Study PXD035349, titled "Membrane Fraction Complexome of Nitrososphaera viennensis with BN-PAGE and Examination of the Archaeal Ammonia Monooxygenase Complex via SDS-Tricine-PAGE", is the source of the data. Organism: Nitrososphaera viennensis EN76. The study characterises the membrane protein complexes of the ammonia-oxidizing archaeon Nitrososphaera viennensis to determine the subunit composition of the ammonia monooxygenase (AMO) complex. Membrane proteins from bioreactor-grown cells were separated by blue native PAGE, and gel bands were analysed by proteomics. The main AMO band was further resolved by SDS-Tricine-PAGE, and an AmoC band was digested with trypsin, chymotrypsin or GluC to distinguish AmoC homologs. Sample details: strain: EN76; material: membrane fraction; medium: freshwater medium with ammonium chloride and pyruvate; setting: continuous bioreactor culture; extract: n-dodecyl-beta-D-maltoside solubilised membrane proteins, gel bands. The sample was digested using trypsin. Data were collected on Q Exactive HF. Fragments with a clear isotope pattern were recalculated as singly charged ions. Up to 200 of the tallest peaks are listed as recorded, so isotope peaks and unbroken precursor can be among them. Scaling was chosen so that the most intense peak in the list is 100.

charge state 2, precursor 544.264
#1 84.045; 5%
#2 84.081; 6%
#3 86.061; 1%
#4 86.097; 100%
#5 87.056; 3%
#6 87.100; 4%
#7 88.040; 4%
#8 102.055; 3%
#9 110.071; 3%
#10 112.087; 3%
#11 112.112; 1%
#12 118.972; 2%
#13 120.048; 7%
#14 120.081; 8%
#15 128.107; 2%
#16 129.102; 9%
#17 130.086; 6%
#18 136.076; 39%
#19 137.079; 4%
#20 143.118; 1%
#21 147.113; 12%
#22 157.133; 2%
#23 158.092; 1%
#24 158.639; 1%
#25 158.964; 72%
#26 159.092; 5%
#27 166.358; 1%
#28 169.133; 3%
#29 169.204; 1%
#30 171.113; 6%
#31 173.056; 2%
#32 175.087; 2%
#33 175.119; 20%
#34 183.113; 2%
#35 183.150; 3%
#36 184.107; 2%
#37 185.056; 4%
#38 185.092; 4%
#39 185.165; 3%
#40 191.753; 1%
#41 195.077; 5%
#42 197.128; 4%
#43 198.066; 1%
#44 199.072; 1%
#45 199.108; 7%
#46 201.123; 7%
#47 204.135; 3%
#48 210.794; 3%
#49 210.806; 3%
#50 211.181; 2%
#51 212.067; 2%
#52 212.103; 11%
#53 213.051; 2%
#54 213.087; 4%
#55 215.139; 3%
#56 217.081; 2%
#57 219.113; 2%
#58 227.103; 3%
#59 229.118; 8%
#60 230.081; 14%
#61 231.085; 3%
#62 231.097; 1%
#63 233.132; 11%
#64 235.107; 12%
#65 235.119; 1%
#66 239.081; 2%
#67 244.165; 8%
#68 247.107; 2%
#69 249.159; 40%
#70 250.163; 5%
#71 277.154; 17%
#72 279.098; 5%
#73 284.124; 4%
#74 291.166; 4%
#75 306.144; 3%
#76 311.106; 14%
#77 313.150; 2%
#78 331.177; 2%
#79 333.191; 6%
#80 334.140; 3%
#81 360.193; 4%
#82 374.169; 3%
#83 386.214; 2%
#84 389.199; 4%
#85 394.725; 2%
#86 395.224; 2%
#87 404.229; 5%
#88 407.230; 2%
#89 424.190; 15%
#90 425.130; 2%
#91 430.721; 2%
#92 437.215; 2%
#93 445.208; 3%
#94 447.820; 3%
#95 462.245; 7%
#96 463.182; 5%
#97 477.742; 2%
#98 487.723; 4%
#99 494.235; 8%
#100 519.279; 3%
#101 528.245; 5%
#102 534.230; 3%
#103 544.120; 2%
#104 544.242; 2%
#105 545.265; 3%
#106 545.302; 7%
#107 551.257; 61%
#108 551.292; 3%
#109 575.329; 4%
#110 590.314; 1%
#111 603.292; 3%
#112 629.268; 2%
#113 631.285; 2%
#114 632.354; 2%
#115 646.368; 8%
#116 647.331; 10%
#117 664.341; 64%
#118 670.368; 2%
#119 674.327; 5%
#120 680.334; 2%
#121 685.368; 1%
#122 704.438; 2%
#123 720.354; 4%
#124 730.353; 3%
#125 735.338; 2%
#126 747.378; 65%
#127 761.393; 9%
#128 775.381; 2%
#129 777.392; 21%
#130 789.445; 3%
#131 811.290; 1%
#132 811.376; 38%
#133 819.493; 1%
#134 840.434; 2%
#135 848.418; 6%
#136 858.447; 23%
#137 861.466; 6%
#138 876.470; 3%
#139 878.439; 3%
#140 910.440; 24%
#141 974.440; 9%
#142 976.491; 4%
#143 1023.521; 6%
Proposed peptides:
#1 IYM(+15.99)IGGFDR - 99%
PTMs: oxidation on M3; Molecular formula: C49H74N12O14S; Matched intensity: 51%; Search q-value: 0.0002; Stretches of unproven order: F7-D8
Ions assigned:
ion	m/z
y1	175.119
y3	437.215
y4	494.235
y5	551.257
y6	664.341
y7	811.376
y8	974.440
y8(2+)	487.723
b2	277.154
b3	424.190
y1-17	158.092
y5-17	534.230
y7-64	747.378
y8-64	910.440
b3-64	360.193
a2	249.159
IG-28 internal	143.118
IG internal	171.113
YM(+15.99) internal	311.106
imm L/I	86.097
imm D	88.040
imm R-17	112.087
imm F	120.081
imm Y	136.076
imm L/I M+1	87.100
imm Y M+1	137.079
a2 M+1	250.163